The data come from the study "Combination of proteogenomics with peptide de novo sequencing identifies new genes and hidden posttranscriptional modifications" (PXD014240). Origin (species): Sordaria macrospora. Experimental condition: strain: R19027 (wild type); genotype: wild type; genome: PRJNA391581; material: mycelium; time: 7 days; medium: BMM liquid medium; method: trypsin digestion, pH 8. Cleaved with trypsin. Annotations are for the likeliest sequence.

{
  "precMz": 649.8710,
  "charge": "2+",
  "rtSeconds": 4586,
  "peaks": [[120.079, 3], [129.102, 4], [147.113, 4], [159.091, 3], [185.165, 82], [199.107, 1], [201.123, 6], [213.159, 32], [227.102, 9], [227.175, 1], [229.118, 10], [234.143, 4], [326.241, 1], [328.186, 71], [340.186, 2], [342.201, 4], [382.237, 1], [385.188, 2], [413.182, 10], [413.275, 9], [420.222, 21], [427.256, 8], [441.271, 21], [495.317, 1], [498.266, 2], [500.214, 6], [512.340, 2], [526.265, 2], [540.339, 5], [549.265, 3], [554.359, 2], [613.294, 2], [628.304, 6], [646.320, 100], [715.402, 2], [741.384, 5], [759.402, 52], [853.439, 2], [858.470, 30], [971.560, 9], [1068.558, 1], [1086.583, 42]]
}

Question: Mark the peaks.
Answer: 147.113 = y1 +K, 234.143 = y2 +S, 420.222 = y3 +W, 549.265 = y4 +E, 646.320 = y5 +P, 759.402 = y6 +L, 858.470 = y7 +V, 971.560 = y8 +L, 1086.583 = y9 +D, 213.159 = b2 +LV, 328.186 = b3 +D, 441.271 = b4 +L, 540.339 = b5 +V, 129.102 = y1-H2O, 628.304 = y5-H2O, 185.165 = a2, 413.275 = a4, 512.340 = a5, 199.107 = internal-PE-CO, 201.123 = internal-DL-CO, 227.102 = internal-PE, 229.118 = internal-DL, 326.241 = internal-LVL, 340.186 = internal-LPE, 413.182 = internal-PEW, 427.256 = internal-VDLV, 500.214 = internal-PEWS, 526.265 = internal-LPEW, 159.091 = immonium W

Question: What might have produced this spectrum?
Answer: LVDLVLPEWSK (prob. 99%)